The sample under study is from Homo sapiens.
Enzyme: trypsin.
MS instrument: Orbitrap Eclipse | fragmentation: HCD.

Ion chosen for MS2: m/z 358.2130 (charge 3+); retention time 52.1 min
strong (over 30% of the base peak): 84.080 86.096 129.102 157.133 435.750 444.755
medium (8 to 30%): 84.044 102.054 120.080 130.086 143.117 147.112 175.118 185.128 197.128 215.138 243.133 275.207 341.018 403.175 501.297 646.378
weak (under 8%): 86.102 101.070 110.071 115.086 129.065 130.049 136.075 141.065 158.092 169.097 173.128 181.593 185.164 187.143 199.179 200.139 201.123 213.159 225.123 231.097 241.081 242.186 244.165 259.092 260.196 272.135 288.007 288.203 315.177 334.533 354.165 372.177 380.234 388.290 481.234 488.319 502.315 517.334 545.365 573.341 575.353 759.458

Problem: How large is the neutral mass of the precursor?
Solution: It is 1071.617 Da, since (m/z − 1.00728) × 3 gives that value.

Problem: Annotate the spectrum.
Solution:
mz,ion
147.112,y1
275.207,y2
388.290,y3
517.334,y4
646.378,y5
759.458,y6
380.234,y6 2+
444.755,y7 2+
501.297,y8 2+
334.533,y8 3+
185.128,b2
129.102,y1-H2O
130.086,y1-NH3
315.177,y5-NH3 2+
435.750,y7-H2O 2+
157.133,a2
215.138,LE-CO internal
225.123,LE-H2O internal
231.097,EE-CO internal
241.081,EE-H2O internal
242.186,LK internal
243.133,LE internal
259.092,EE internal
354.165,ELE-H2O internal
372.177,ELE internal
84.044,imm(E-H2O)
84.080,imm(K-NH3)
86.096,imm(L/I)
102.054,imm(E)

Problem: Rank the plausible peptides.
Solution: ALELEELKK
ID confidence: confident, 99%